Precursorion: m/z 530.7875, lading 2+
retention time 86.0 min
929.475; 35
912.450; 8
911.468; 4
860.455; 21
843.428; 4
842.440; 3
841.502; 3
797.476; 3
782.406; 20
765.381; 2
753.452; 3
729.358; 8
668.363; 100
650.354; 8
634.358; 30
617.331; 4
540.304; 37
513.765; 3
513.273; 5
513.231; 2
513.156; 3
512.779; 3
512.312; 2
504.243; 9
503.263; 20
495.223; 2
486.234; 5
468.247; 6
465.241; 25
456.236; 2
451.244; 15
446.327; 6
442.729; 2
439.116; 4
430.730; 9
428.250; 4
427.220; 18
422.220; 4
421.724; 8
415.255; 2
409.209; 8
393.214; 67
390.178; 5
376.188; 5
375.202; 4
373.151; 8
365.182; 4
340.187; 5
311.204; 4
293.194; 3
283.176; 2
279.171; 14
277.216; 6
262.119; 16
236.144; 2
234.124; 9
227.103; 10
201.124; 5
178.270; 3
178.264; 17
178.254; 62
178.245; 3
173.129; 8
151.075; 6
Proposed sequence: SLPELQNFL
Confidence: likely, 75%
Other contenders: SIPELQNFL (long shot, 25%)
Leucine and isoleucine cannot be told apart here.
Measured neutral mass: 1059.560 Da
Peaks accounted for (first sequence): 173.129 is a2 | 201.124 is b2 | 227.103 is internal-PE | 234.124 is internal-NF-CO | 262.119 is internal-NF | 279.171 is y2 | 340.187 is internal-LPE | 375.202 is y3-H2O | 376.188 is y3-NH3 | 390.178 is internal-QNF | 393.214 is y3 | 409.209 is b4-H2O | 427.220 is b4 | 468.247 is internal-PELQ | 503.263 is y4-H2O | 504.243 is y4-NH3 | 512.312 is a5 | 540.304 is b5 | 617.331 is y5-NH3 | 634.358 is y5 | 650.354 is b6-H2O | 668.363 is b6 | 729.358 is internal-PELQNF | 765.381 is b7-NH3 | 782.406 is b7 | 842.440 is y7-H2O | 843.428 is y7-NH3 | 860.455 is y7 | 911.468 is b8-H2O | 912.450 is b8-NH3 | 929.475 is b8

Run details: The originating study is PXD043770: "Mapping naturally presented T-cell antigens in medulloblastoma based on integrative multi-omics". Source organism: Homo sapiens. Undigested sample; no protease applied. Tandem mass spectra were obtained on Orbitrap Fusion Lumos by means of CID fragmentation.